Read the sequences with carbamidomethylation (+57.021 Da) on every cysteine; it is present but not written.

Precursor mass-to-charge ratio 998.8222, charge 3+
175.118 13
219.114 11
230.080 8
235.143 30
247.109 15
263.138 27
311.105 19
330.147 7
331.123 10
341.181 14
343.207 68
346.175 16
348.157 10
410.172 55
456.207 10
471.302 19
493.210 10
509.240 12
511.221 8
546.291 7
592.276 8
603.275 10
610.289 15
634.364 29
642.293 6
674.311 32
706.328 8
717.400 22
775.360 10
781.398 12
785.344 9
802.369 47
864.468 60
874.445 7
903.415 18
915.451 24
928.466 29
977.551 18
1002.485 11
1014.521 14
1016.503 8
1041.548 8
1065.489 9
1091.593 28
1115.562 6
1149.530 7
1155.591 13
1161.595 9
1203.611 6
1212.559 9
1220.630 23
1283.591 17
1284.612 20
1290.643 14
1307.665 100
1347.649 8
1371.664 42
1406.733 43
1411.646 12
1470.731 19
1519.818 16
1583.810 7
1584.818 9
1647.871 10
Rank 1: VYM[Oxidation]VTPDKDFAQLVSENIFM[Oxidation]YKPAR [99%]
Chemical formula: C136H208N32O40S2 | Theoretical neutral mass: 2993.4667 Da | Precursor mass error: -7.3 ppm | Backbone bonds with an ion: 18 of 24 | Protein: DNA polymerase I (polA, A5FJH6) | Location: 132-156
Ion assignments:
175.118 → y1
235.143 → a2
263.138 → b2
330.147 → int. M[Oxidation]VT-18
331.123 → int. SEN
341.181 → int. PDK
343.207 → y3
346.175 → b3-64
348.157 → int. M[Oxidation]VT
410.172 → b3
456.207 → int. PDKD
471.302 → y4
509.240 → b4
511.221 → int. YM[Oxidation]VT
546.291 → b5-64
592.276 → b5-18
603.275 → int. PDKDF
610.289 → b5
634.364 → y5
642.293 → b11(2+)
674.311 → int. PDKDFA
706.328 → b12(2+)
717.400 → y6-64
781.398 → y6
864.468 → y7-64
928.466 → y7
977.551 → y8-64
1041.548 → y8
1065.489 → b9
1091.593 → y9-64
1155.591 → y9
1212.559 → b10
1220.630 → y10-64
1283.591 → b11
1307.665 → y11-64
1347.649 → b12-64
1371.664 → y11
1406.733 → y12-64
1411.646 → b12
1470.731 → y12
1519.818 → y13-64
1583.810 → y13
1584.818 → y13+i
1647.871 → y14-64

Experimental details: The sample originates from Flavobacterium johnsoniae UW101. Experimental condition: strain: UW101; material: soluble fraction; extract: SDS-PAGE gel bands, trypsin digest. For digestion, trypsin was used. Data acquired on Orbitrap Fusion Lumos.